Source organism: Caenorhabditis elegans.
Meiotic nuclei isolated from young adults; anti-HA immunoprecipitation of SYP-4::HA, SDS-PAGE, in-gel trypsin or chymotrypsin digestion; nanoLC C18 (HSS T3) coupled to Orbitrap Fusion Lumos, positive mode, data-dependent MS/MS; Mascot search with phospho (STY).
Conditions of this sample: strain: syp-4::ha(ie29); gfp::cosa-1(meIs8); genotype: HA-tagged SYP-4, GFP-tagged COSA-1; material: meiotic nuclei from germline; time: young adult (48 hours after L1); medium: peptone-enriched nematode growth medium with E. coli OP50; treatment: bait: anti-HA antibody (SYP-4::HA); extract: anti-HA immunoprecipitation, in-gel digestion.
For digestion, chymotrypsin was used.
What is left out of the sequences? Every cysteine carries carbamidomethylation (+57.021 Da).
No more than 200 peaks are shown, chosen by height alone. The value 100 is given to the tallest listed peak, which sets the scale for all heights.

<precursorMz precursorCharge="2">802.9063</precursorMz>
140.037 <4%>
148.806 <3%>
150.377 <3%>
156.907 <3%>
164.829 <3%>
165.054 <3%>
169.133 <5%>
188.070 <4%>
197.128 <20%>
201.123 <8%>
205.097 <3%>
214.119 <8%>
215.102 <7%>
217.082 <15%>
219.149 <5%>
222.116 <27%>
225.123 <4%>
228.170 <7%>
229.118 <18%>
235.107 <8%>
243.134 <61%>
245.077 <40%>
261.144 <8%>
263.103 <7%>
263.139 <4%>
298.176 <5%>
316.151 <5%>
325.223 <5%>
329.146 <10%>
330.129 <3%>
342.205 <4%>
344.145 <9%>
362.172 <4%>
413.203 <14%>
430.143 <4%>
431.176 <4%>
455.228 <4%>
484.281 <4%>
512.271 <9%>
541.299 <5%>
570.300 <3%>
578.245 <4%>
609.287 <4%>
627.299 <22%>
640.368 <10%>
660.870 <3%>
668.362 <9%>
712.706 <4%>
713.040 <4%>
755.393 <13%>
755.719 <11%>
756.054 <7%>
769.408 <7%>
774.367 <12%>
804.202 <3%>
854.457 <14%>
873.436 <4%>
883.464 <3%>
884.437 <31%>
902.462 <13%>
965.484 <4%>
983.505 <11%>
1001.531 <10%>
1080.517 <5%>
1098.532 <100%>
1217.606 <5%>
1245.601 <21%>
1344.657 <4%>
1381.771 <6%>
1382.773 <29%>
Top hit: DEVKPVTDVDFVEL (99%)
Calculated mass: 1603.7981 Da
Mass error: -0.0 ppm
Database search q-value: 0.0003
Measured neutral mass: 1603.798 Da
Order taken from the database: D1-E2, K4-V6, E13-L14
Interpreted peaks: 261.144: y2; 245.077: b2; 344.145: b3; 668.362: b6; 769.408: b7; 884.437: b8; 983.505: b9; 1098.532: b10; 1245.601: b11; 1344.657: b12; 243.134: y2-H2O; 342.205: y3-H2O; 1080.517: b10-H2O; 217.082: a2; 316.151: a3; 640.368: a6; 1217.606: a11; 169.133: int(PV-CO); 197.128: int(PV); 201.123: int(VT); 215.102: int(DV); 228.170: int(VK); 229.118: int(EV); 235.107: int(DF-CO); 263.103: int(DF); 298.176: int(PVT); 325.223: int(VKP); 330.129: int(DVD); 362.172: int(VDF); 413.203: int(PVTD); 431.176: int(TDVD); 512.271: int(PVTDV); 627.299: int(PVTDVD)